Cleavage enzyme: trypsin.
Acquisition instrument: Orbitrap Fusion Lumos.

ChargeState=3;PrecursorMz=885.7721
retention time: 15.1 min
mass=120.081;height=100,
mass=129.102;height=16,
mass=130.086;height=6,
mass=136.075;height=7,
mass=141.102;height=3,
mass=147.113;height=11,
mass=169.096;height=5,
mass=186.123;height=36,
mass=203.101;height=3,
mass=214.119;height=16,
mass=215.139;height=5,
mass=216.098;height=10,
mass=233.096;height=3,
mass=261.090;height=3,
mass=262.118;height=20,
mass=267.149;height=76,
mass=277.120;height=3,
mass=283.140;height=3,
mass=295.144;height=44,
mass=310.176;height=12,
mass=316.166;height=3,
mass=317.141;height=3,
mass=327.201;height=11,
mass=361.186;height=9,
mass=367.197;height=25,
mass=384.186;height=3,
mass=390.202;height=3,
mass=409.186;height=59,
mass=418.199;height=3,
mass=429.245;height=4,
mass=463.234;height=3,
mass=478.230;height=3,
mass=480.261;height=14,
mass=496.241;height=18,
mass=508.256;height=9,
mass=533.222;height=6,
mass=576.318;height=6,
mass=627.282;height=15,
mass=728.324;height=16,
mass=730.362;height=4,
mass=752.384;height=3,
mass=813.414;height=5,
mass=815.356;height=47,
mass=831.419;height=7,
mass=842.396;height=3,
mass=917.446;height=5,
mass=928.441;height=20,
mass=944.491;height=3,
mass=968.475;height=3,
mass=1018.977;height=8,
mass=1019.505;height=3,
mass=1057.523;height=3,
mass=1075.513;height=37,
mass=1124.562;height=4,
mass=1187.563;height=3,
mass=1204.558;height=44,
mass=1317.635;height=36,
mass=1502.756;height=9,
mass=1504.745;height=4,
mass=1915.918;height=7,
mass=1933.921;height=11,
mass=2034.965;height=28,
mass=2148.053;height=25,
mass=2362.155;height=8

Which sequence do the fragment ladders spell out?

The precursor is at m/z 885.7721, its charge is 3+, and its neutral mass is 2654.294 Da.

y ladder, starting at 19.018 for water plus a proton, read from the C-terminus:
y1 147.113: +128.095 = K
y2 310.176: +163.063 = Y
y3 367.197: +57.021 = G
y4 496.241: +129.044 = E
y5 627.282: +131.041 = M
y6 728.324: +101.042 = T
y7 815.356: +87.032 = S
y8 928.441: +113.085 = L/I
y9 1075.513: +147.072 = F
y10 1204.558: +129.045 = E
y11 1317.635: +113.077 = L/I
y13 1502.756: +185.121 = a gap that fits G + K (order open)
y 1933.921: +431.165 = a gap (residues unknown)
y 2034.965: +101.044 = T
y 2148.053: +113.088 = L/I
From the final y ion to the whole peptide (MH+): 507.25 = a gap (residues unknown)

b ladder, read from the N-terminal end, beginning with a proton (1.007):
b2 295.144: +294.137 = a gap consistent with F + F
b3 409.186: +114.042 = N
b4 508.256: +99.070 = V

That gives {294.137}NVLT{431.165}{185.121}LEFLSTMEGYK; these steps do not settle the rest. Any L could be I.

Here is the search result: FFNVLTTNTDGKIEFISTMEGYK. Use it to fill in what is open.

Gap 294.137 -> FF (294.137)
Gap 431.165 -> TNTD (431.165)
Gap 185.121 -> GK (185.116)
Whole peptide: calculated 2654.294 Da, measured 2654.294.

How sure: 0.99
What each peak is:
- imm F, 120.081
- y1-H2O, 129.102
- y1-NH3, 130.086
- imm Y, 136.075
- y1, 147.113
- int(GK), 186.123
- int(TT), 203.101
- int(NV), 214.119
- int(LT), 215.139
- int(TN), 216.098
- int(TM), 233.096
- int(ME), 261.090
- int(FN), 262.118
- a2, 267.149
- int(EF), 277.120
- b2, 295.144
- y2, 310.176
- int(NVL), 327.201
- int(FNV), 361.186
- y3, 367.197
- int(IEF), 390.202
- b3, 409.186
- y4-H2O, 478.230
- a4, 480.261
- y4, 496.241
- b4, 508.256
- y5, 627.282
- y6, 728.324
- y7, 815.356
- y8, 928.441
- y9, 1075.513
- y10, 1204.558
- y11, 1317.635
- y13, 1502.756
- y17-H2O, 1915.918
- y17, 1933.921
- y18, 2034.965
- y19, 2148.053